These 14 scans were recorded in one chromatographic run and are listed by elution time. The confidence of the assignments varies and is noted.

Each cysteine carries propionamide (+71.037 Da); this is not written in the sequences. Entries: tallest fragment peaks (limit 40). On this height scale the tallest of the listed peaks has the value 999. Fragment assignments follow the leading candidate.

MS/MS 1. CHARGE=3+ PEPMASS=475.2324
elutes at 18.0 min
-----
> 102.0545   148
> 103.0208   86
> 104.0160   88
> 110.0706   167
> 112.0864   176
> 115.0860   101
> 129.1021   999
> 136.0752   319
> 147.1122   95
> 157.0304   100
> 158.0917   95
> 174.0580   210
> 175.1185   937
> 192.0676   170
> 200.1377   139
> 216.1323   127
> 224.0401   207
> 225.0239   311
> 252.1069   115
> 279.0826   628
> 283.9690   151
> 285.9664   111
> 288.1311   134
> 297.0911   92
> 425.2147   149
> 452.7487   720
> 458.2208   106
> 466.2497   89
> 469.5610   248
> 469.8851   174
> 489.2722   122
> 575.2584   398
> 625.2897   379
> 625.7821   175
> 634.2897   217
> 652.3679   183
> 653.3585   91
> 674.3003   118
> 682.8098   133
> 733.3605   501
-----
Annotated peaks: {"y1 +R": 175.1185, "y5": 575.2584, "y5++": 288.1311, "y11++": 634.2897, "b7++": 425.2147, "b11++": 625.2897, "y1-NH3": 158.0917, "y11-NH3++": 625.7821, "prec-NH3+++": 469.5610, "imm(R-NH3)": 112.0864}
Match: RSFSSQRPGMDR (0.90)

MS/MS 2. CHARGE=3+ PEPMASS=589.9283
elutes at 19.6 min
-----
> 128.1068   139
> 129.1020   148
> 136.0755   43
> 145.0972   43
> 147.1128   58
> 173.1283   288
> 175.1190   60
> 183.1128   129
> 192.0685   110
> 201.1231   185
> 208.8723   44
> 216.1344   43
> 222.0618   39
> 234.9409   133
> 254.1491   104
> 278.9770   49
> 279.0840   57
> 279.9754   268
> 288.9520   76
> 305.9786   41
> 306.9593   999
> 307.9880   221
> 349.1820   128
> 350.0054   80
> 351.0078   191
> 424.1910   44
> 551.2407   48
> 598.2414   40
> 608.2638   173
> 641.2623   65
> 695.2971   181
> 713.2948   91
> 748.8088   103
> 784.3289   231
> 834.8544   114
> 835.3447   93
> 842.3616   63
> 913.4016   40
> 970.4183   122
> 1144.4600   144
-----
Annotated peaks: {"y1 +R": 175.1190, "y3 +SS": 349.1820, "y5 +SD": 551.2407, "y6 +G": 608.2638, "y7 +S": 695.2971, "y8 +F": 842.3616, "y9 +A": 913.4016, "y10 +G": 970.4183, "y11 +C": 1144.4600, "y12++ +H": 641.2623, "y14++ +SG": 713.2948, "y15++ +A": 748.8088, "y16++ +A": 784.3289, "y17++ +T": 834.8544, "b2 +VT": 201.1231, "b2-H2O": 183.1128, "b3-H2O": 254.1491, "a2": 173.1283}
Match: VTAASGHCGAFSGSDSSR (0.99)

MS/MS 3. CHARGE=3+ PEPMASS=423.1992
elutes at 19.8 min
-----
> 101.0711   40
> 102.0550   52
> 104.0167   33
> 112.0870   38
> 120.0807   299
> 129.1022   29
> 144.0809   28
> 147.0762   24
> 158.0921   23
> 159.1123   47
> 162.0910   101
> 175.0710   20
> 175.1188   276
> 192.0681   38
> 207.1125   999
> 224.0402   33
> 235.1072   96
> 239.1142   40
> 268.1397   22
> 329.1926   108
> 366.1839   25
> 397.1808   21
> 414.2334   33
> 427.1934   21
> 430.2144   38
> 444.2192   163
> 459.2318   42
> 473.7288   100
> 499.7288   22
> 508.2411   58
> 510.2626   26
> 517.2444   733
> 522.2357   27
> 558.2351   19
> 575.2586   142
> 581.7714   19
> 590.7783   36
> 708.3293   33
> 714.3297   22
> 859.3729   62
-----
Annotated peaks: {"y1 +R": 175.1188, "y5": 575.2586, "y6++ +R": 366.1839, "y7++ +Q": 430.2144, "y8++ +S": 473.7288, "y9++ +S": 517.2444, "y10++ +F": 590.7783, "b2 +SF": 235.1072, "y1-NH3": 158.0921, "y5-NH3": 558.2351, "y6-NH3": 714.3297, "y9-H2O++": 508.2411, "y10-H2O++": 581.7714, "a2": 207.1125, "internal SS-CO": 147.0762, "internal SS": 175.0710, "internal SSQR": 459.2318, "imm(Q)": 101.0711, "imm(R-NH3)": 112.0870, "imm(F)": 120.0807}
Match: SFSSQRPGMDR (0.99)

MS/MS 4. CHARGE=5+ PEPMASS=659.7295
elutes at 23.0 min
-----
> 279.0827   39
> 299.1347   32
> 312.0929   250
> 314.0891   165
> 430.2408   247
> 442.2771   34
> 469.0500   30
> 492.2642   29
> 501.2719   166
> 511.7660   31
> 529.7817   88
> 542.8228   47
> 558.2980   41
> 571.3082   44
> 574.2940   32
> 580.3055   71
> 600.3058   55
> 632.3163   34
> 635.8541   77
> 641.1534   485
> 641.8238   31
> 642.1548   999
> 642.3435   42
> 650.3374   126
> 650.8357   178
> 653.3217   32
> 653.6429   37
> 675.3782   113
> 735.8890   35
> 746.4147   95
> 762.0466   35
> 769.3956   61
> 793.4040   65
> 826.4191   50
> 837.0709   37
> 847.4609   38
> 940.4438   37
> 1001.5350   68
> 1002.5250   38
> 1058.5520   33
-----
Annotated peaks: {"y4": 430.2408, "y5 +Q": 558.2980, "y7 +PN": 769.3956, "y8 +G": 826.4191, "y9 +N": 940.4438, "b11++": 542.8228, "b13++ +GE": 635.8541, "b15++ +AE": 735.8890, "b16++ +D": 793.4040, "b22+++": 762.0466}
Match: GPARPRPAPAIGEAEDKENQQAANGPNQPSAR (0.90)

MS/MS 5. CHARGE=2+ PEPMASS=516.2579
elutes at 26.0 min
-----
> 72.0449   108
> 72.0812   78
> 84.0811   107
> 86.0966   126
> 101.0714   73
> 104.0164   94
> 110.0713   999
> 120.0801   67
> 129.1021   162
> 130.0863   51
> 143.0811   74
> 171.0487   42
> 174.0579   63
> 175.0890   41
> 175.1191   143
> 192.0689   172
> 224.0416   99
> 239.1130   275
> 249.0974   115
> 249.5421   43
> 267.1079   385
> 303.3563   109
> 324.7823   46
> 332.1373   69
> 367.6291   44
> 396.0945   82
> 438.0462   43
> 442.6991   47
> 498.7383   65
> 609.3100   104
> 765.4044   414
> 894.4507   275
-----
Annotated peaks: {"y1 +R": 175.1191, "y4 +FIC": 609.3100, "y6 +GV": 765.4044, "y7 +E": 894.4507, "b2 +HE": 267.1079, "y2-NH3": 332.1373, "b2-H2O": 249.0974, "a2": 239.1130, "imm(V)": 72.0812, "imm(L/I)": 86.0966, "imm(H)": 110.0713, "imm(F)": 120.0801}
Match: HEGVFICR (0.95)

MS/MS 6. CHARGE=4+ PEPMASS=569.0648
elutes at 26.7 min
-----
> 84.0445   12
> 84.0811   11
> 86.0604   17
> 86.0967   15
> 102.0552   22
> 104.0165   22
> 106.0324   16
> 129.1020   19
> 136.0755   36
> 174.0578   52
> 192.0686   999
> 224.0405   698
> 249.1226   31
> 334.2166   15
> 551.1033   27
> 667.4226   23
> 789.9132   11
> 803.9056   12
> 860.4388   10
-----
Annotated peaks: {"y6": 667.4226, "y6++": 334.2166, "b15++": 803.9056, "y1-H2O": 129.1020, "imm(E-H2O)": 84.0445, "imm(K-NH3)": 84.0811, "imm(L/I)": 86.0967, "imm(E)": 102.0552}
Match: SGGLEESRPRPLPTEPAVRPK (0.60); alternatively other (0.40)

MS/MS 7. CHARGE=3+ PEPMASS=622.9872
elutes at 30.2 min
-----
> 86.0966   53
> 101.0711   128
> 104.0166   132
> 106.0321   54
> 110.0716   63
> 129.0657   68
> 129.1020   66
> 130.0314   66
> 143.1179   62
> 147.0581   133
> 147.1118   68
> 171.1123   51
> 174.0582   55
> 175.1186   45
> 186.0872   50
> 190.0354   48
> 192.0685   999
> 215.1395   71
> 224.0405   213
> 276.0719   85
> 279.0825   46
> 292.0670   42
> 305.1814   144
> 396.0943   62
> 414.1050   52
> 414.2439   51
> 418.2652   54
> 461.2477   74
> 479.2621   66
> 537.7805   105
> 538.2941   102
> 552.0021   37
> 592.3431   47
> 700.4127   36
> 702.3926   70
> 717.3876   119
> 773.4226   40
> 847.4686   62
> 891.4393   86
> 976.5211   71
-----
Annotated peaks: {"y1 +K": 147.1118, "y3 +GT": 305.1814, "y4 +I": 418.2652, "y7 +GNQ": 717.3876, "y8 +C": 891.4393, "b4": 479.2621, "b5 +I": 592.3431, "b9": 976.5211, "y1-H2O": 129.1020, "b4-H2O": 461.2477, "b6-H2O": 702.3926, "b7-H2O": 773.4226, "a2": 215.1395, "imm(L/I)": 86.0966, "imm(Q)": 101.0711, "imm(H)": 110.0716}
Match: EIVHIQAGQCGNQIGTK (0.90)

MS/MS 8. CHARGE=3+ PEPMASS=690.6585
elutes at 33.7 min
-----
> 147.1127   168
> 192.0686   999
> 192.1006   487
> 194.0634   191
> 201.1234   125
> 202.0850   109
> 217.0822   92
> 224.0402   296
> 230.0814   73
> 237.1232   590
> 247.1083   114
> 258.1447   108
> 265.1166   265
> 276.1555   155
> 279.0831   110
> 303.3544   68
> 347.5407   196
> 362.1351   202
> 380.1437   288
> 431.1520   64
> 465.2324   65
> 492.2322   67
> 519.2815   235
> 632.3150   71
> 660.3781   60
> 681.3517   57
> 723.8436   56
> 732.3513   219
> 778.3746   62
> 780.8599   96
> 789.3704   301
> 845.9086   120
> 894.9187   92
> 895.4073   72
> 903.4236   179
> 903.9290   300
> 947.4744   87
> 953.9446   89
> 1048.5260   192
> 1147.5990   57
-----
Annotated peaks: {"y1 +K": 147.1127, "y2 +E": 276.1555, "y4 +SE": 492.2322, "y8": 947.4744, "y9 +T": 1048.5260, "y10 +V": 1147.5990, "y13++ +SND": 732.3513, "y14++ +N": 789.3704, "y15++ +L": 845.9086, "y16++ +D": 903.4236, "y17++ +T": 953.9446, "b2 +YT": 265.1166, "b3 +D": 380.1437, "y2-H2O": 258.1447, "y8-H2O++": 465.2324, "y13-NH3++": 723.8436, "y16-NH3++": 894.9187, "b2-H2O": 247.1083, "b3-H2O": 362.1351, "b14-H2O++": 780.8599, "a2": 237.1232, "internal VT": 201.1234, "internal TD": 217.0822, "internal NSND": 431.1520, "y16++ isotope": 903.9290}
Match: YTDLNSNDVTGLRESEEK (0.99)

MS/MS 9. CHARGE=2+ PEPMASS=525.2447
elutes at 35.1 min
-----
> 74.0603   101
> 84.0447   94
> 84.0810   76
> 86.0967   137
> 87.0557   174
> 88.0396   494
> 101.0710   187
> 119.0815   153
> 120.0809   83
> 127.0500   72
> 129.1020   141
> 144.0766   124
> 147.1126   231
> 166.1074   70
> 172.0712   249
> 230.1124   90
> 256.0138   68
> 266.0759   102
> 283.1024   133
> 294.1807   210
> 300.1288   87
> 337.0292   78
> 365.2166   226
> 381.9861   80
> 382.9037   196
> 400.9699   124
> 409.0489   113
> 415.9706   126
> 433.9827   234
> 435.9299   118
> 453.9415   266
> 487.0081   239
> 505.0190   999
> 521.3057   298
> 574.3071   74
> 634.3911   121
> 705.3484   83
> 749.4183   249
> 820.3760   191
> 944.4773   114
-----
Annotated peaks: {"y5": 574.3071, "y6 +M": 705.3484, "y7 +D": 820.3760, "b2 +TQ": 230.1124, "a1": 74.0603, "imm(Q-NH3)": 84.0447, "imm(D)": 88.0396, "imm(Q)": 101.0710}
Match: TQDMGWGVR (0.90)
Probably mixed in: NGQDLGVAFK [z=2] - y1 147.1126, b2 172.0712, y2 294.1807, b3 300.1288, y3 365.2166, y5 521.3057, y6 634.3911, y7 749.4183

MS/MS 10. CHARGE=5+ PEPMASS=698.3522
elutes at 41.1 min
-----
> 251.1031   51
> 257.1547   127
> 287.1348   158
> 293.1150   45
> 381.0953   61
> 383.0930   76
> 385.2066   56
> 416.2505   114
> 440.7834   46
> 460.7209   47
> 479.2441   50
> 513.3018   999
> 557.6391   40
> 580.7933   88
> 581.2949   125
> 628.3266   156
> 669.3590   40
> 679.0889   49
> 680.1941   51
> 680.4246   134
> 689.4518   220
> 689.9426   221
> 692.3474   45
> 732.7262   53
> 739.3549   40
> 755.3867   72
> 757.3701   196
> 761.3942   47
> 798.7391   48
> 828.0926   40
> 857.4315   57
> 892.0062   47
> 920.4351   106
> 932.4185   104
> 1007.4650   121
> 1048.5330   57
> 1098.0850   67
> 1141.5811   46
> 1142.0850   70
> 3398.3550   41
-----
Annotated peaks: {"y4": 416.2505, "y5 +P": 513.3018, "y5++": 257.1547, "y6 +D": 628.3266, "y7 +E": 757.3701, "y8 +Y": 920.4351, "y8++": 460.7209, "y9 +S": 1007.4650, "b3 +TGQ": 287.1348, "y7-H2O": 739.3549, "internal SY": 251.1031, "internal YE": 293.1150, "internal PMIH": 479.2441, "internal PMIHIY": 755.3867}
Match: TGQPMIHIYLDKETGKPKGDATVSYEDPPTAK (0.60); alternatively other (0.40)

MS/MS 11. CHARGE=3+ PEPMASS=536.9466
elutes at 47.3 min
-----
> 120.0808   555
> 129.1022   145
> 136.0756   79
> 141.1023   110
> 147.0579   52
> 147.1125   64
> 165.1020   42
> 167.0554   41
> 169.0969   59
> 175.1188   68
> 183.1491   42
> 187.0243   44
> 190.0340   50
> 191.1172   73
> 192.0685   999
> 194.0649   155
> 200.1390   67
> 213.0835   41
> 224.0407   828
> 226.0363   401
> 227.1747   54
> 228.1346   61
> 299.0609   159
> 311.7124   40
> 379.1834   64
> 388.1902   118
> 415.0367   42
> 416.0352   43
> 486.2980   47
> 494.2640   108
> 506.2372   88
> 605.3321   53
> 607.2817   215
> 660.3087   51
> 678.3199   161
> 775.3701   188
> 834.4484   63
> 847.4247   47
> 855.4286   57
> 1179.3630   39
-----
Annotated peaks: {"y1 +K": 147.1125, "y4 +GCQ": 506.2372, "y5 +T": 607.2817, "y6 +A": 678.3199, "y7 +P": 775.3701, "y7++": 388.1902, "b7": 834.4484, "y1-H2O": 129.1022, "y6-H2O": 660.3087, "y7-H2O++": 379.1834, "imm(F)": 120.0808}
Match: MKLNISFPATGCQK (0.90)

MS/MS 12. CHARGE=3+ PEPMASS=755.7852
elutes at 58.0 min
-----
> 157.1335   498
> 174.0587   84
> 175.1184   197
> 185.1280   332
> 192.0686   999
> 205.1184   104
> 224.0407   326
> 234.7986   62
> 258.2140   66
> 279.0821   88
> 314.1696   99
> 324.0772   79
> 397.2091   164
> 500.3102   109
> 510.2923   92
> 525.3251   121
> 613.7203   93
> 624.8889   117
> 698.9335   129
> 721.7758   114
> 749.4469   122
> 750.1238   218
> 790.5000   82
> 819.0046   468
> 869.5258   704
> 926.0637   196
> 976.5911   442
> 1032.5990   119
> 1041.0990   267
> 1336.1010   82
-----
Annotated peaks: {"y1 +R": 175.1184, "y11++": 624.8889, "y14++ +ALF": 790.5000, "y15++ +G": 819.0046, "y16++ +T": 869.5258, "y17++ +L": 926.0637, "y18++ +T": 976.5911, "y19++ +E": 1041.0990, "b2 +AL": 185.1280, "b3 +E": 314.1696, "y19-NH3++": 1032.5990, "b4-H2O": 397.2091, "b5-H2O": 510.2923, "a2": 157.1335}
Match: ALETLTGALFQRPPLIAAVKR (0.90)

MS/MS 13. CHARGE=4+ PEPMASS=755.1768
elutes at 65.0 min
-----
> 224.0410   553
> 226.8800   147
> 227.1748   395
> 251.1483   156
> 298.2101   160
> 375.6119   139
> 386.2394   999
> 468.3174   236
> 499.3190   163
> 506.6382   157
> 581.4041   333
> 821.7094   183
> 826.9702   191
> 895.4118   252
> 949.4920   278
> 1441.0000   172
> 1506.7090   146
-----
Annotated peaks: {"y4": 386.2394, "y5 +I": 499.3190, "y16++": 826.9702, "b2 +IL": 227.1748, "b3 +A": 298.2101, "b5 +IG": 468.3174, "b6 +L": 581.4041}
Match: ILAIGLINEALDEGDAQKTLQALQIPAAK (0.90)

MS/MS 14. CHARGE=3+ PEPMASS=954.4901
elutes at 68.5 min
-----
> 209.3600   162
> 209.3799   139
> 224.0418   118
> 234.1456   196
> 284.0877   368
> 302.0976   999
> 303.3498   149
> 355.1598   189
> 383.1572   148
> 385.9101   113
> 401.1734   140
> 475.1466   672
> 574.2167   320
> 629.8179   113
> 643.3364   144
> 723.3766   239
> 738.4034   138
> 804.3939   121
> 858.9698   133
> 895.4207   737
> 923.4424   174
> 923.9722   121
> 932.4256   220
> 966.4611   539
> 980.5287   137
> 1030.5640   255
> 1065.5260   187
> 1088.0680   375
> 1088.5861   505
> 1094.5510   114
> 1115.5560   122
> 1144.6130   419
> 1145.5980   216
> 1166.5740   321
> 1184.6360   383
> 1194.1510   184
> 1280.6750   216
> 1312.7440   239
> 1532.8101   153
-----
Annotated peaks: {"y2 +SK": 234.1456, "y7": 804.3939, "y9 +LL": 1030.5640, "y11 +GP": 1184.6360, "y12 +K": 1312.7440, "y13++ +Y": 738.4034, "y14 +G": 1532.8101, "y16++ +AL": 858.9698, "y20++": 1088.0680, "y21++ +L": 1144.6130, "y22++ +V": 1194.1510, "b4": 475.1466, "b5 +V": 574.2167, "internal EGD-H2O": 284.0877, "internal EGD": 302.0976}
Match: (+42.01)-MEGDVLDTLEALGYKGPLLEEQALSK (0.90)

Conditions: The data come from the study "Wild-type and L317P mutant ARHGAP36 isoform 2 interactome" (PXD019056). The origin of the sample is Mus musculus. NIH-3T3 cells expressing LAP-tagged ARHGAP36 (24 h post-transduction) lysed; anti-GFP capture, PreScission elution, S-protein agarose purification; on-bead DTT/acrylamide reduction-alkylation and Trypsin/LysC digestion; nanoLC-MS/MS (Q Exactive HF-X or Orbitrap Fusion), Byonic search, spectral counting. Sample conditions: strain: NIH-3T3; material: fibroblast cells; treatment: retroviral transduction of ARHGAP36-LAP; time: 24 hours after transduction; medium: DMEM with 10% calf serum; extract: LAP tandem affinity purification (anti-GFP and S-protein beads), on-bead digest. Cleavage enzyme: trypsin.